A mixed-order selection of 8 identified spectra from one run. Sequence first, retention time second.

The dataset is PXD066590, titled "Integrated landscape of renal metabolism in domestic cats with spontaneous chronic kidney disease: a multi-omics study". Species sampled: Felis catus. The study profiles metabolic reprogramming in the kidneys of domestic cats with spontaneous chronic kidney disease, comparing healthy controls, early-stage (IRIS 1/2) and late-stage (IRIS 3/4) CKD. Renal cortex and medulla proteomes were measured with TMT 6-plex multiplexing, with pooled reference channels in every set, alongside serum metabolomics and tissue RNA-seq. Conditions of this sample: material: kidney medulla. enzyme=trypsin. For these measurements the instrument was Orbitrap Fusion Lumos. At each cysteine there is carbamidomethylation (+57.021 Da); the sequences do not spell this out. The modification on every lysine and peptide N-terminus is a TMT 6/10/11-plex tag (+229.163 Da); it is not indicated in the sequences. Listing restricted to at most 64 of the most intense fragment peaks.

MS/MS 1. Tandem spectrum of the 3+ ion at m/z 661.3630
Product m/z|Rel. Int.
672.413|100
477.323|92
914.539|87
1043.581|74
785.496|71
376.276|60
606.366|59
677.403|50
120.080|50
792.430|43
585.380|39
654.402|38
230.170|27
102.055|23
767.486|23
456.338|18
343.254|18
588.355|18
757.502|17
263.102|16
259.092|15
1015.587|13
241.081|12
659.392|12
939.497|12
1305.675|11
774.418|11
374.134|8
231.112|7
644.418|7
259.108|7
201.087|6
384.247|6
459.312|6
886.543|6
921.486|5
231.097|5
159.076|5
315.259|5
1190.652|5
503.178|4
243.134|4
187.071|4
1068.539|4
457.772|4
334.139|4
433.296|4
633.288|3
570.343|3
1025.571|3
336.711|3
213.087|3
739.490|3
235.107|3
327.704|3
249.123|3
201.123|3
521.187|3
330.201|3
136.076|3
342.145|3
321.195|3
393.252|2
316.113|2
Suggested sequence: LIESIEEFDAETK
How sure: secure, 99%
Peak assignments: 102.06 is imm. E, 120.08 is imm. F, 159.08 is int DA-CO, 187.07 is int DA, 201.09 is int AE, 201.12 is int SI, 213.09 is int ET-H2O, 230.17 is intact tag, 231.10 is int ET, 235.11 is int FD-CO, 241.08 is int EE-H2O, 243.13 is int IE, 259.09 is int EE, 263.10 is int FD, 315.26 is a1, 316.11 is int DAE, 330.20 is y4-H2O++, 334.14 is int FDA, 343.25 is b1, 376.28 is y1, 456.34 is b2, 459.31 is y2-H2O, 477.32 is y2, 521.19 is int EEFD, 585.38 is b3, 588.36 is y3-H2O, 606.37 is y3, 644.42 is a4, 654.40 is b4-H2O, 659.39 is y4-H2O, 672.41 is b4, 677.40 is y4, 757.50 is a5, 767.49 is b5-H2O, 774.42 is y5-H2O, 785.50 is b5, 792.43 is y5, 886.54 is a6, 914.54 is b6, 921.49 is y6-H2O, 939.50 is y6, 1015.59 is a7, 1025.57 is b7-H2O, 1043.58 is b7, 1068.54 is y7, 1190.65 is b8, 1305.68 is b9
Recorded at 146.2 min

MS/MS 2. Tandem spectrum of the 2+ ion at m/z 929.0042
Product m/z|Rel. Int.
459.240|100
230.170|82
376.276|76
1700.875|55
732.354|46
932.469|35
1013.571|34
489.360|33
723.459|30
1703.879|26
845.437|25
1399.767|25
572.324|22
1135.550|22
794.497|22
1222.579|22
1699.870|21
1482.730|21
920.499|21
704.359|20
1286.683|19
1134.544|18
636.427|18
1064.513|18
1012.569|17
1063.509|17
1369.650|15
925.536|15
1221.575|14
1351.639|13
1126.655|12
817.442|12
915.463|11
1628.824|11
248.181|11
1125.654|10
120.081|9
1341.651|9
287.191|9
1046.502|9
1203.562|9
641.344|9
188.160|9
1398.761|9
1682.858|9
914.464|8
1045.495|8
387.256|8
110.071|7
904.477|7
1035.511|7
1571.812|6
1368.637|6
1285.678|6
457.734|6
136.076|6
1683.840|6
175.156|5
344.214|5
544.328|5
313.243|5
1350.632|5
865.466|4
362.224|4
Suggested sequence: GGDLCLSMASFLK
How sure: secure, 99%
Peak assignments: 120.08 is imm. F, 230.17 is intact tag, 287.19 is b1, 344.21 is b2, 376.28 is y1, 459.24 is b3, 489.36 is y2, 544.33 is a4, 572.32 is b4, 636.43 is y3, 704.36 is a5, 723.46 is y4, 732.35 is b5, 794.50 is y5, 817.44 is a6, 845.44 is b6, 904.48 is a7, 914.46 is b7-H2O, 925.54 is y6, 932.47 is b7, 1012.57 is y7, 1035.51 is a8, 1045.50 is b8-H2O, 1046.50 is b8-H2O iso1, 1063.51 is b8, 1064.51 is b8 iso1, 1125.65 is y8, 1126.66 is y8 iso1, 1134.54 is b9, 1135.55 is b9 iso1, 1203.56 is b10-H2O, 1221.58 is b10, 1285.68 is y9, 1350.63 is b11-H2O, 1368.64 is b11, 1398.76 is y10
Recorded at 146.2 min

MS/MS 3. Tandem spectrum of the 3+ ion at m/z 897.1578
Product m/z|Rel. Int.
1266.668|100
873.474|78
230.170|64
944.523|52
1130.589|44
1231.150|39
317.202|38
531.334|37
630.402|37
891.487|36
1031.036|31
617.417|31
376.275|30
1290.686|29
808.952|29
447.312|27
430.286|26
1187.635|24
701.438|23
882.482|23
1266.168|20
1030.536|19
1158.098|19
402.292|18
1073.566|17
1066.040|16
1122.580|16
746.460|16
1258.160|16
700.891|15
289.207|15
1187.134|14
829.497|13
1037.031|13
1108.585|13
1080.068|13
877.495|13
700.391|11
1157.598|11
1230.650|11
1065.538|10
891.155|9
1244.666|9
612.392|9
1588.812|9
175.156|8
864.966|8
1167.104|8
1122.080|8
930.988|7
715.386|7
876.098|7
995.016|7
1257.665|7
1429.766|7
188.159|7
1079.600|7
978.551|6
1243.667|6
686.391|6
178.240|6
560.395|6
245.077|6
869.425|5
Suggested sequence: SITVAQDEGIRPNTTMEGLAK
How sure: secure, 99%
Peak assignments: 230.17 is intact tag, 245.08 is int DE, 289.21 is a1, 317.20 is b1, 376.28 is y1, 402.29 is a2, 430.29 is b2, 447.31 is y2, 531.33 is b3, 560.40 is y3, 612.39 is b4-H2O, 617.42 is y4, 630.40 is b4, 700.39 is b11++, 700.89 is b11++ iso1, 701.44 is b5, 715.39 is y11-NH3++, 746.46 is y5, 808.95 is y13++, 829.50 is b6, 864.97 is y14-NH3++, 873.47 is y14++, 877.50 is y6, 891.16 is precursor-H2O+++, 891.49 is precursor-NH3+++, 930.99 is y15++, 944.52 is b7, 978.55 is y7, 995.02 is y16++, 1030.54 is y17++, 1031.04 is y17++ iso1, 1037.03 is b17++, 1065.54 is b18++, 1066.04 is b18++ iso1, 1073.57 is b8, 1079.60 is y8, 1080.07 is y18++, 1122.08 is b19++, 1122.58 is b19++ iso1, 1130.59 is b9, 1157.60 is b20++, 1158.10 is b20++ iso1, 1187.13 is y20++, 1187.64 is y20++ iso1, 1243.67 is b10, 1290.69 is y10, 1429.77 is y11-NH3
Recorded at 93.6 min

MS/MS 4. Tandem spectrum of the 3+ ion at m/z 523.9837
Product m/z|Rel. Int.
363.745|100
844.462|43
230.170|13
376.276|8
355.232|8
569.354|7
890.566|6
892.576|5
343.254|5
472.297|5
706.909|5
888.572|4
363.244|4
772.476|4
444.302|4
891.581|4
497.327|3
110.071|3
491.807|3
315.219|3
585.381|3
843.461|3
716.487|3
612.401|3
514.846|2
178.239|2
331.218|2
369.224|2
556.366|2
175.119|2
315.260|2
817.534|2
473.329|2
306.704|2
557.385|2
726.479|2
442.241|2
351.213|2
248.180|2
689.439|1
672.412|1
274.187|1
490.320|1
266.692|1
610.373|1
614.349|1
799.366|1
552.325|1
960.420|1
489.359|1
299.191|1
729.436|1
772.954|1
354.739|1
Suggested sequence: LELSGDPPRK
How sure: secure, 99%
Peak assignments: 230.17 is intact tag, 266.69 is y2++, 306.70 is y3-NH3++, 315.22 is y3++, 315.26 is a1, 343.25 is b1, 351.21 is int PPR, 355.23 is y4-NH3++, 363.75 is y4++, 376.28 is y1, 444.30 is a2, 472.30 is b2, 557.39 is a3, 585.38 is b3, 612.40 is y3-NH3, 614.35 is y9++, 672.41 is b4, 726.48 is y4, 729.44 is b5, 844.46 is b6
Recorded at 36.8 min

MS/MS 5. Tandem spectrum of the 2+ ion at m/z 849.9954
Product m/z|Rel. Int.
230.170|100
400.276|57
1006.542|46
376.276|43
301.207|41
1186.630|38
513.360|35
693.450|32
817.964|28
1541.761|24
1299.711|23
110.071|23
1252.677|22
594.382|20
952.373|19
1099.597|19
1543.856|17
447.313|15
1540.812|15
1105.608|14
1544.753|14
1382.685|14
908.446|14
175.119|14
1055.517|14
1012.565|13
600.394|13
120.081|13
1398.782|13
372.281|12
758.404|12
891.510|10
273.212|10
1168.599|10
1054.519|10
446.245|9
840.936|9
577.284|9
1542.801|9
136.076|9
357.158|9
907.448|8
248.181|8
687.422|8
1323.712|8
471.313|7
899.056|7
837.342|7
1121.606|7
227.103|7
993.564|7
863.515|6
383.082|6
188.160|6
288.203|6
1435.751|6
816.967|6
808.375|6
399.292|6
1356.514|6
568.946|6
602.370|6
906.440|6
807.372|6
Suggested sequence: AVISSGFDVFAK
How sure: secure, 99%
Peak assignments: 120.08 is imm. F, 230.17 is intact tag, 273.21 is a1, 301.21 is b1, 372.28 is a2, 376.28 is y1, 400.28 is b2, 447.31 is y2, 513.36 is b3, 594.38 is y3, 600.39 is b4, 687.42 is b5, 693.45 is y4, 863.52 is a7, 891.51 is b7, 1006.54 is b8, 1012.57 is y7, 1099.60 is y8, 1105.61 is b9, 1186.63 is y9, 1252.68 is b10, 1299.71 is y10, 1323.71 is b11, 1398.78 is y11
Recorded at 135.9 min

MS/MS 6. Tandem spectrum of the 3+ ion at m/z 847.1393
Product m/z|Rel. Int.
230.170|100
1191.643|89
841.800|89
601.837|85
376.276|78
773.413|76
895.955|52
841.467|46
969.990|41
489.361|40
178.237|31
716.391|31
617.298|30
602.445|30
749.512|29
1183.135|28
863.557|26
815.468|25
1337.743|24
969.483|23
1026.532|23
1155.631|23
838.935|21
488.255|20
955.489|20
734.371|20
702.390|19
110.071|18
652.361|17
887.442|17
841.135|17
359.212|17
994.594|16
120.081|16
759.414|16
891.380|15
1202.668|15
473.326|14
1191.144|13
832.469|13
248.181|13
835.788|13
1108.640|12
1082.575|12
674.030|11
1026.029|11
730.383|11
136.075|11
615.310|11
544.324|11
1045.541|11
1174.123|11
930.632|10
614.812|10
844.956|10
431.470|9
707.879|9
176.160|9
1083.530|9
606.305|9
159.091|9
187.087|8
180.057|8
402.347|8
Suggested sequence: EEELKDTQNMNFLLK
How sure: secure, 99%
Peak assignments: 120.08 is imm. F, 230.17 is intact tag, 359.21 is b1, 376.28 is y1, 488.26 is b2, 489.36 is y2, 544.32 is b5++, 601.84 is b6++, 602.45 is y3, 617.30 is b3, 652.36 is b7++, 702.39 is a4, 707.88 is b8-NH3++, 716.39 is b8++, 730.38 is b4, 749.51 is y4, 773.41 is b9++, 838.94 is b10++, 841.14 is precursor-H2O+++, 841.47 is precursor-NH3+++, 841.80 is precursor-NH3+++ iso1, 863.56 is y5, 887.44 is b11-NH3++, 895.96 is b11++, 969.48 is b12++, 969.99 is b12++ iso1, 994.59 is y6, 1026.03 is b13++, 1026.53 is b13++ iso1, 1082.58 is b14++, 1108.64 is y7, 1202.67 is b6, 1337.74 is y9
Recorded at 120.1 min

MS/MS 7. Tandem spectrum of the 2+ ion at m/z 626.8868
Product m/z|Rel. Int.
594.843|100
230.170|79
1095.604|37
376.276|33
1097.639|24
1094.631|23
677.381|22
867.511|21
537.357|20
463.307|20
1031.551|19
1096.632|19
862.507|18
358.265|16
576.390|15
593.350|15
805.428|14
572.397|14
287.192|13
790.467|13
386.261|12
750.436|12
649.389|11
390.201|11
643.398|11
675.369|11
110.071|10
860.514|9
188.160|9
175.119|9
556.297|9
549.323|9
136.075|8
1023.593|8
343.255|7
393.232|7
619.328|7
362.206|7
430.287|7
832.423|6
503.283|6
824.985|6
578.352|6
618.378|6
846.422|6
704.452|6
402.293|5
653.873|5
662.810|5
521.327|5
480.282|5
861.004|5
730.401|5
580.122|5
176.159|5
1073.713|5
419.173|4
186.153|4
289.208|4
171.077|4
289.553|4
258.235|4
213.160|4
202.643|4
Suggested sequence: GVYQISK
How sure: secure, 99%
Peak assignments: 136.08 is imm. Y, 230.17 is intact tag, 287.19 is b1, 358.27 is a2, 376.28 is y1, 386.26 is b2, 463.31 is y2, 521.33 is a3, 549.32 is b3, 576.39 is y3, 618.38 is precursor-NH3++, 677.38 is b4, 704.45 is y4, 790.47 is b5, 867.51 is y5
Likely interfering peptide: CITAMAK (2+), giving 503.28 is b2, 578.35 is y3, 649.39 is y4, 675.37 is b4, 750.44 is y5
Recorded at 42.6 min

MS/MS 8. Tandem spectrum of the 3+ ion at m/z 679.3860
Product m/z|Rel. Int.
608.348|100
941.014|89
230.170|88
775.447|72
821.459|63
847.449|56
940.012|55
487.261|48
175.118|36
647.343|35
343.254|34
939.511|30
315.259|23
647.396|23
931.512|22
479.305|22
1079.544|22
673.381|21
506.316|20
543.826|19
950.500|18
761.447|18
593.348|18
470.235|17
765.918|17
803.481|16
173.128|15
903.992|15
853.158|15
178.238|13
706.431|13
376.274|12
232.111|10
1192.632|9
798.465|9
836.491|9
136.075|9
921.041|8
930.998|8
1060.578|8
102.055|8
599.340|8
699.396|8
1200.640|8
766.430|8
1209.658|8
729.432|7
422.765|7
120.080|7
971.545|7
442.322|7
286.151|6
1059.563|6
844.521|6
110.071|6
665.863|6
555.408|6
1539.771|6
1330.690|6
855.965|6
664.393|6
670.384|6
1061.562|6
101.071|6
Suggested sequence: IYSLDEELKPSQR
How sure: secure, 99%
Peak assignments: 101.07 is imm. Q, 102.06 is imm. E, 136.08 is imm. Y, 175.12 is y1, 230.17 is intact tag, 286.15 is y2-NH3, 315.26 is a1, 343.25 is b1, 422.77 is y5++, 470.24 is y4-NH3, 479.31 is y6++, 487.26 is y4, 506.32 is b2, 543.83 is y7++, 593.35 is b3, 599.34 is y8-H2O++, 608.35 is y8++, 665.86 is y9++, 673.38 is precursor-H2O+++, 706.43 is b4, 729.43 is int EELK, 765.92 is y11++, 775.45 is b9++, 821.46 is b5, 844.52 is y5, 847.45 is y12++, 931.51 is b12++, 950.50 is b6, 1079.54 is b7, 1192.63 is b8
Recorded at 85.1 min